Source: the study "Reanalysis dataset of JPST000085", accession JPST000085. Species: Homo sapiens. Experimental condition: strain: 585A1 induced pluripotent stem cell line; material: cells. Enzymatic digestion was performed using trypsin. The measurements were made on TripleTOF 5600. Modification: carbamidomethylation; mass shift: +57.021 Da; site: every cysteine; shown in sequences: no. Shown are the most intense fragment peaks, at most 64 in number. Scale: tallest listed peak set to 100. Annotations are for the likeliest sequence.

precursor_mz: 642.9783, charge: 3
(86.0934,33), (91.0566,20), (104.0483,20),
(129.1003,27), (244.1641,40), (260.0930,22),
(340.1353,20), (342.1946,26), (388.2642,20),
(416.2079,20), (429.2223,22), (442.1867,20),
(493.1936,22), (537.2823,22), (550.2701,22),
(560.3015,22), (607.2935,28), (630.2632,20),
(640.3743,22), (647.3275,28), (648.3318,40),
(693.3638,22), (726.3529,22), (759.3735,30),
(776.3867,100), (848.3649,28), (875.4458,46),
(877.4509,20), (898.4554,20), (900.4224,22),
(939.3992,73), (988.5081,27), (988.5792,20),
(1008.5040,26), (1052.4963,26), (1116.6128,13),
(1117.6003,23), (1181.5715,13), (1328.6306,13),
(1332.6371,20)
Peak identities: 560.3015 y5 | 647.3275 y6 | 776.3867 y7 | 875.4458 y8 | 939.3992 b7 | 1052.4963 b8 | 129.1003 y1-H2O | 429.2223 y8-H2O 2+
Peptide call: IYTCCIQLVESGDLQK (90%)
Molecular formula: C82H135N21O28S2; Calculated mass: 1925.9227 Da; Mass error: -5.0 ppm; Share of listed intensity explained: 32%; Bond coverage: 5 of 15; Protein match: Fanconi anemia group I protein (FANCI, Q9NVI1); Position in protein: 68-83; Taxon: Homo sapiens; Measured neutral mass: 1925.913 Da